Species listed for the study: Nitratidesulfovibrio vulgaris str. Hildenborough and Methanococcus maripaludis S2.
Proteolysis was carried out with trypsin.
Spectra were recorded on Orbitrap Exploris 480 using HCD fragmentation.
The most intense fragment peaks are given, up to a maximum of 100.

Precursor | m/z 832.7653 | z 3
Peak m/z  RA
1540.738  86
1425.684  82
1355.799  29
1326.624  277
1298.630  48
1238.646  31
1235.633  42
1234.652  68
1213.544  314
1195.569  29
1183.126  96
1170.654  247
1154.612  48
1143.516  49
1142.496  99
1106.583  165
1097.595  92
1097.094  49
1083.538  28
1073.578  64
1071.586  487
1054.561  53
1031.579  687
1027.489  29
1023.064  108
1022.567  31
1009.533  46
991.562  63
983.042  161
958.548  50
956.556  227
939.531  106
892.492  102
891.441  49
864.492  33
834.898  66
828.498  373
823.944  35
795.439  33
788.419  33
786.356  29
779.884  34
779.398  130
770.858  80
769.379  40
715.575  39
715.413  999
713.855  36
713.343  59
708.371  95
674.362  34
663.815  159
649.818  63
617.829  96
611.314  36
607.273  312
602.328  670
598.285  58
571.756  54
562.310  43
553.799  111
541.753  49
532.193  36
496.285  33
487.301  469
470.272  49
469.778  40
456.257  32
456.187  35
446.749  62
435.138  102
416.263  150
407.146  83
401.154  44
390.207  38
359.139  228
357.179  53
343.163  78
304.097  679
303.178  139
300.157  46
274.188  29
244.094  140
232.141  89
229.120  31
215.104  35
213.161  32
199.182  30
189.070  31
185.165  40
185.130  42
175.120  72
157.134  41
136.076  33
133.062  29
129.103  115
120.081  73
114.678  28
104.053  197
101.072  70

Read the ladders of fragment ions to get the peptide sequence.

For precursor m/z 832.7653 and charge 3+: neutral mass 2495.274 Da.

Beginning at water plus a proton (19.018), read the y ions from the C-terminus:
y1 175.120: +156.102 = R
y2 232.141: +57.021 = G
y3 303.178: +71.037 = A
y4 416.263: +113.085 = L/I
y5 487.301: +71.038 = A
y6 602.328: +115.027 = D
y7 715.413: +113.085 = L/I
y8 828.498: +113.085 = L/I
y9 956.556: +128.058 = Q
y10 1071.586: +115.030 = D
y11 1170.654: +99.068 = V
What is left from the last y ion to MH+: 1325.63 = a stretch of undetermined residues

b ions: N-terminus first, starting mass one proton (1.007):
b2 189.070: +188.063 = a gap that fits G + M, or S + T (order open)
b3 304.097: +115.027 = D
b4 435.138: +131.041 = M
b5 532.193: +97.055 = P
b(n) 1027.489: +495.296 = a stretch of undetermined residues
b(n) 1213.544: +186.055 = a gap that fits A + D, or E + G (order open)
b(n) 1326.624: +113.080 = L/I
b(n) 1425.684: +99.060 = V

Together the steps give [188.063]DMP[495.296][186.055]LVDQLLDALAGR, with each open stretch written as its mass. L is written for L/I.

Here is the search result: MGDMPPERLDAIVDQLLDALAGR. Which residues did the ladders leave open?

MG weighs 188.062, for the gap of 188.063.
PERL weighs 495.281, for the gap of 495.296.
DA weighs 186.064, for the gap of 186.055.
Calculated mass 2495.251 Da; observed 2495.274 Da.

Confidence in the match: confident
Peak labels: 101.072 imm Q | 104.053 imm M | 157.134 int(AI-CO) | 175.120 y1 | 185.130 int(AI) | 185.165 int(IV-CO) | 189.070 b2 | 213.161 int(IV) | 215.104 int(VD) | 229.120 int(LD) | 232.141 y2 | 244.094 int(DQ) | 300.157 int(LDA) | 303.178 y3 | 304.097 b3 | 343.163 int(VDQ) | 357.179 int(DQL) | 401.154 int(GDMP) | 407.146 a4 | 416.263 y4 | 435.138 b4 | 456.257 int(RLDA) | 469.778 y9-H2O^2 | 470.272 y5-NH3 | 487.301 y5 | 532.193 b5 | 571.756 b10^2 | 602.328 y6 | 607.273 b11^2 | 611.314 int(PERLD) | 663.815 b12^2 | 708.371 int(PPERLD) | 713.343 b13^2 | 715.413 y7 | 770.858 b14^2 | 828.498 y8 | 834.898 b15^2 | 891.441 b16^2 | 939.531 y9-NH3 | 956.556 y9 | 983.042 y18^2 | 1022.567 y19-H2O^2 | 1023.064 y19-NH3^2 | 1027.489 b9 | 1031.579 y19^2 | 1054.561 y10-NH3 | 1071.586 y10 | 1097.094 y20^2 | 1097.595 y20^2 13C | 1142.496 b10 | 1154.612 y21^2 | 1170.654 y11 | 1183.126 y22^2 | 1213.544 b11 | 1298.630 a12 | 1326.624 b12 | 1425.684 b13 | 1540.738 b14